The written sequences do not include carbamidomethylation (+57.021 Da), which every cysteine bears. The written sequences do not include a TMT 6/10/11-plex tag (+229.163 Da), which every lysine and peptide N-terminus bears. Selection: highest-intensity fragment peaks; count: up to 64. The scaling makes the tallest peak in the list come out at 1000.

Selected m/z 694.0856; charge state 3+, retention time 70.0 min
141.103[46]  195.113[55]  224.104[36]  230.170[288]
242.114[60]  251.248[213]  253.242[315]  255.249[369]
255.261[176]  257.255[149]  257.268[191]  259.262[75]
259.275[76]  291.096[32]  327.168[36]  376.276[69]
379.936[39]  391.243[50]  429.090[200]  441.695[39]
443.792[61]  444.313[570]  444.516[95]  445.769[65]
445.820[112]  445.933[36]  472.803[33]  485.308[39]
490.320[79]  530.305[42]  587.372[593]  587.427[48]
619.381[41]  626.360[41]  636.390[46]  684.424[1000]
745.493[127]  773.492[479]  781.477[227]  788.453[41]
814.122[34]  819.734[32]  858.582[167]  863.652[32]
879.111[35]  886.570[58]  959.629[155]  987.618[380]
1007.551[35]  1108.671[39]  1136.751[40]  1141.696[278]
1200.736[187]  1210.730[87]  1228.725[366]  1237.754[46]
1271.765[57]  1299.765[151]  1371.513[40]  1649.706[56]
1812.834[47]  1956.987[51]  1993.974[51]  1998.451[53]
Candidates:
1. KGEITPGSAPPPNK | 99%
PTMs: only the fixed ones
Intensity explained: 58%
Peak labels: y1 at 376.276, y2 at 490.320, y3 at 587.372, y4 at 684.424, y5 at 781.477, y5^2+ at 391.243, b1 at 587.427, b3 at 773.492, b4 at 886.570, b4^2+ at 443.792, b5 at 987.618, b7 at 1141.696, b8 at 1228.725, b9 at 1299.765, b5-H2O^2+ at 485.308, b8-H2O at 1210.730, a3 at 745.493, a4 at 858.582, a5 at 959.629, a8 at 1200.736, a9 at 1271.765, internal PP at 195.113, internal PGS-H2O at 224.104, internal PGS at 242.114, whole tag at 230.170

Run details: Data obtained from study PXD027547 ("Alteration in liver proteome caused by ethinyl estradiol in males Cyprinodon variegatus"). Origin (species): Cyprinodon variegatus. Conditions of this sample: run type: fraction series; material: liver; sex: male; TMT mix: 5 ethinyl estradiol 100 ng/L pools and 5 solvent control (DMSO) pools; time: 7 days exposure. Digestion was done with trypsin. The mass spectrometer used for acquisition was LTQ Orbitrap Elite.